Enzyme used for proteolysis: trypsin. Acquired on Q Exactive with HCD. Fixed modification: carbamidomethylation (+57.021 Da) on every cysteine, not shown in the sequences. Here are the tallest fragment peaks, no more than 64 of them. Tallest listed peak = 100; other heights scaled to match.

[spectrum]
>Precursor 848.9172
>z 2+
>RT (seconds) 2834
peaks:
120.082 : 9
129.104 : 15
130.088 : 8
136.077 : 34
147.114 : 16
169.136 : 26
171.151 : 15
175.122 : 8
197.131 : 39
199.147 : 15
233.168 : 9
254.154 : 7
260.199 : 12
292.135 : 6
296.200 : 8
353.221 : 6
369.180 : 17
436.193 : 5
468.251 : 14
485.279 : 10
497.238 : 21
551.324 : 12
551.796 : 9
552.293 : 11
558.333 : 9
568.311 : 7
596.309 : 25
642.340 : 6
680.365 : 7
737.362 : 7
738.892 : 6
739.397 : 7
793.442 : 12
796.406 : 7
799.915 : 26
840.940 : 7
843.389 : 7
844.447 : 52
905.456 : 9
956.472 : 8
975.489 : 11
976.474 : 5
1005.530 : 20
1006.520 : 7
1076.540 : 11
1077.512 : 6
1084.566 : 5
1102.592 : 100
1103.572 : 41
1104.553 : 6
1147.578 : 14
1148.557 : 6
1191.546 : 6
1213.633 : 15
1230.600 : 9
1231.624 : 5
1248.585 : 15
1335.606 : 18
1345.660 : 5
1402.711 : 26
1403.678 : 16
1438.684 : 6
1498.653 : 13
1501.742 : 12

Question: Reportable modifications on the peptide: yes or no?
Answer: No modification to report.

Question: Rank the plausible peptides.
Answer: VVYSGDTMPCEALVR
Confidence: 99%

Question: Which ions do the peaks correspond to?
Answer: 844.447 (y7) | 136.077 (imm Y) | 1335.606 (y12) | 171.151 (a2) | 199.147 (b2) | 1248.585 (y11) | 975.489 (y8) | 1076.540 (y9) | 175.122 (y1)
Probable second peptide in the scan: VPVGDQPPDIEYQIK, charge 2, m/z 849.45; its peaks: 147.114 (y1) | 197.131 (b2) | 260.199 (y2) | 296.200 (b3) | 353.221 (b4) | 468.251 (b5) | 551.324 (y4) | 596.309 (b6) | 1102.592 (y9) | 1147.578 (b11) | 1402.711 (y12)